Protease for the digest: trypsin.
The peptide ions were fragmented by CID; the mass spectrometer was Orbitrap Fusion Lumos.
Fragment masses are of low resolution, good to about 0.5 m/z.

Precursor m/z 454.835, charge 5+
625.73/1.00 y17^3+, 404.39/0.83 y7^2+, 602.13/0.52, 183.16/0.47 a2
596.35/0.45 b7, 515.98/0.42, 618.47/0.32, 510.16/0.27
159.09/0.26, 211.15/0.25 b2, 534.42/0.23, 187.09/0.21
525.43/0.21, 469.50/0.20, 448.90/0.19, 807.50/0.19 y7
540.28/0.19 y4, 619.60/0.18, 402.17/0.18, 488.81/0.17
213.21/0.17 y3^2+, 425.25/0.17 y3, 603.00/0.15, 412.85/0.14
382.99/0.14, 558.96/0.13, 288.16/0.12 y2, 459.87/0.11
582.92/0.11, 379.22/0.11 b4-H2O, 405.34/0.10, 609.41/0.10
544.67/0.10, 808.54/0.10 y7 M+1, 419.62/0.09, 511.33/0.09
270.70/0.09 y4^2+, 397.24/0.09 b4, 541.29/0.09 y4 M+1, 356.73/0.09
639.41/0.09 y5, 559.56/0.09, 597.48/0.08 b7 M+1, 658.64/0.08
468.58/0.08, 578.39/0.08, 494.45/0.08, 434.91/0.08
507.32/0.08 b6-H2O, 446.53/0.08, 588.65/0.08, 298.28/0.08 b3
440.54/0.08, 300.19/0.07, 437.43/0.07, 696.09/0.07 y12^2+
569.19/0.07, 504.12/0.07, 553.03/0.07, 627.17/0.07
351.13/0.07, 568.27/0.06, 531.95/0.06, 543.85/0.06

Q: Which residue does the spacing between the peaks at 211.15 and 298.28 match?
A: The gap amounts to 87.13; the matching residue is serine (S) at residue mass 87.03.

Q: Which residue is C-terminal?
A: Residue: arginine (R).

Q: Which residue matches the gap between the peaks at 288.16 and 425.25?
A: The observed gap, 137.09, agrees with the residue mass of histidine (H), 137.06.

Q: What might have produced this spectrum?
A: PLSVAGAFHSVHMEPAVDHLR (99%)

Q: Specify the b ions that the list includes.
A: b2, b3, b4 and b7.

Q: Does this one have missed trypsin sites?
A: None.

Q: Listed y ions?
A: y2, y3, y4, y5, y7, y12 and y17.